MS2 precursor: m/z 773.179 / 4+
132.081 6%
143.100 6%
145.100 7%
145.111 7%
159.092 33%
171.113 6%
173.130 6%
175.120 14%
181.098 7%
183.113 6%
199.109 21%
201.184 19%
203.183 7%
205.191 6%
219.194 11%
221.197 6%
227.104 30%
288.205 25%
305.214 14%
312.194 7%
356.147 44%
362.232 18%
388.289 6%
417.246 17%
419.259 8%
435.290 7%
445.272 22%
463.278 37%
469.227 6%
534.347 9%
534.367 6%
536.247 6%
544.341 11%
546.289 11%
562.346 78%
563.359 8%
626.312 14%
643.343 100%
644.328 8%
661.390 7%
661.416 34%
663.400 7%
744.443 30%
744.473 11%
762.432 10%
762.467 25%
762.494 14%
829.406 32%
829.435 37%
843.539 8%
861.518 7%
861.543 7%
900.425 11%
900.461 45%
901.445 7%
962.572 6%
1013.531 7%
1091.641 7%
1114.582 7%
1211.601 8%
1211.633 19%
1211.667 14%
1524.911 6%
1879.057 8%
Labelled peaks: 159.09 imm(W), 171.11 PT-CO internal, 175.12 y(1), 181.10 PT-H2O internal, 199.11 PT internal, 227.10 PE internal, 288.21 y(2), 305.21 cleaved tag, 312.19 PTI internal, 356.15 PEE internal, 362.23 b(1), 417.25 y(3), 435.29 a(2), 445.27 b(2)-H2O, 463.28 b(2), 469.23 PEEL internal, 534.35 a(3), 544.34 b(3)-H2O, 546.29 y(4), 562.35 b(3), 626.31 y(5)-NH3, 643.34 y(5), 661.42 b(4), 663.40 TEK[+304.2054] internal, 744.44 b(5)-H2O, 762.47 b(5), 829.44 y(6), 843.54 b(6)-H2O, 861.54 b(6), 900.46 y(7), 962.57 b(7), 1013.53 y(8), 1091.64 b(8), 1114.58 y(9), 1211.63 y(10), 1879.06 b(12)
Interpretation: [+304.2054]-GTVVTVTEK[+304.2054]PEEPTIAWPEELR 99%
PTMs: an iTRAQ 8-plex tag on the N-terminus and an iTRAQ 8-plex tag on K9; Molecular formula: C125[13C]14H225N33[15N]2O43; Monoisotopic mass: 3088.6906 Da; Matched intensity: 75%; Source protein: Sialic acid binding Ig like lectin 1 (SIGLEC1, A0ABI7YHE5); Taxon: Felis catus; Precursor neutral mass: 3088.687 Da; Order not fixed by the main ion series: K9-E12

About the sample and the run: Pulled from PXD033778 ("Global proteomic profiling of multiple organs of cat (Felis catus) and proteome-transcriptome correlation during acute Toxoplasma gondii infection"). Species: Felis catus. Sample details: time: 7 days post-infection. The proteins underwent trypsin digestion. Spectrometer: TripleTOF 5600.